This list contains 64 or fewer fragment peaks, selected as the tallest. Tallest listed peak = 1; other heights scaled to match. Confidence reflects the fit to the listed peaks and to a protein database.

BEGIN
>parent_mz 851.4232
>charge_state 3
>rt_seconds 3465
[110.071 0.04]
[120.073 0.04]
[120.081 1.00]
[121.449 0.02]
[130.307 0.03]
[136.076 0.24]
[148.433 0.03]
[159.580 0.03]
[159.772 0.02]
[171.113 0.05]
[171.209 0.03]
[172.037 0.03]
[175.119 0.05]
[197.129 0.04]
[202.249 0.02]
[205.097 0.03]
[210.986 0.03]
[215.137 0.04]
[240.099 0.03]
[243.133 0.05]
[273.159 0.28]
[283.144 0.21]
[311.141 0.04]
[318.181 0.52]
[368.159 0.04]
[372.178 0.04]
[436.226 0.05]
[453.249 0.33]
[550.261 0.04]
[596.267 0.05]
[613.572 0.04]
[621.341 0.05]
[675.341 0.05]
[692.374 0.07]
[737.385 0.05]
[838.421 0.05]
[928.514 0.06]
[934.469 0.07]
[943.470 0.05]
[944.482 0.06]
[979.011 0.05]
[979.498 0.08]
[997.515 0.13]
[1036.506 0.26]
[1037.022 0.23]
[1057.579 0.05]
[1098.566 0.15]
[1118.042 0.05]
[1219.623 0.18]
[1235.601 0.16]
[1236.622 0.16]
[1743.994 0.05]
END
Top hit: LGFYN(deam)AETLAHVHTFSAAFLGER
Certainty: almost certain, 99%
Modified residues: deamidation on N5
Monoisotopic mass: 2551.2496 Da
Precursor mass error: -0.7 ppm
Backbone bonds with an ion: 11 of 22
Protein's organism: Homo sapiens
Neutral mass: 2551.248 Da
Labelled peaks: 175.119 (y(1)); 621.341 (y(5)); 692.374 (y(6)); 997.515 (y(9)); 1098.566 (y(10)); 1235.601 (y(11)); 943.470 (y(17)^2); 979.011 (y(18)^2); 1036.506 (y(19)^2); 1118.042 (y(20)^2); 171.113 (b(2)); 318.181 (b(3)); 596.267 (b(5)); 675.341 (y(6)-17); 979.498 (y(9)-18); 934.469 (y(17)-18^2); 197.129 (internal TL-18); 205.097 (internal GF); 215.137 (internal TL); 283.144 (internal FY-28); 311.141 (internal FY); 368.159 (internal GFY); 110.071 (immonium H); 120.081 (immonium F); 136.076 (immonium Y)

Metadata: The sample was taken from Homo sapiens. Cleaved with trypsin. The data were collected using HCD fragmentation.